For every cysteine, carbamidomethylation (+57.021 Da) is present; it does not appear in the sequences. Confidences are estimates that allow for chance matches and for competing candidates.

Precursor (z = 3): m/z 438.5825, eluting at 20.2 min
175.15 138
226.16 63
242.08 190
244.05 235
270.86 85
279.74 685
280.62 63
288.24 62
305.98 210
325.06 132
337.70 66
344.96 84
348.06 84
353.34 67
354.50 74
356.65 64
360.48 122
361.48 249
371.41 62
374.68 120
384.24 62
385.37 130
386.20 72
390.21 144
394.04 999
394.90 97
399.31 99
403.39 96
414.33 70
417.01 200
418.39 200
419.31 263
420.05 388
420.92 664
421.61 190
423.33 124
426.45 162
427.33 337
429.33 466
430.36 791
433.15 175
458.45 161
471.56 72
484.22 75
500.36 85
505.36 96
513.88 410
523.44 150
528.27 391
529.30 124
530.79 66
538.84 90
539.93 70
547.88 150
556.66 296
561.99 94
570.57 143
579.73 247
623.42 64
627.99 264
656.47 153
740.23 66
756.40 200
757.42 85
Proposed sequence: RLEEIDRNIR
Estimated probability: 98%
Lower-ranked matches: -
Modified residues: none | Formula: C54H96N20O18 | Theoretical neutral mass: 1312.7211 Da | Error: +3.4 ppm | Share of listed intensity explained: 30% | Bond coverage: 5 of 9 | Neutral mass: 1312.726 Da
Peak identities: 394.04 [y6^2+], 279.74 [y4^2+], 513.88 [b8^2+], 528.27 [b4], 756.40 [b6], 458.45 [y7^2+], 570.57 [b9^2+ or y9-H2O^2+], 175.15 [y1], 529.30 [b4 13C], 399.31 [b3], 757.42 [b6 13C], 623.42 [b5-H2O], 384.24 [y3-H2O], 288.24 [y2]

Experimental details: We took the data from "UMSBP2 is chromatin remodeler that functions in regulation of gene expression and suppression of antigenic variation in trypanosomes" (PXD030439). The sample analysed here came from Trypanosoma brucei. Conditions of this sample: material: cell lysate; treatment: affinity pull-down with TbUMSBP2 bait; extract: high-salt eluate, SDS-PAGE gel band, tryptic digest. Digestion enzyme: trypsin. MS/MS on LTQ Orbitrap, fragmentation by CID. Fragments were measured at unit resolution, so match them within 0.5 m/z.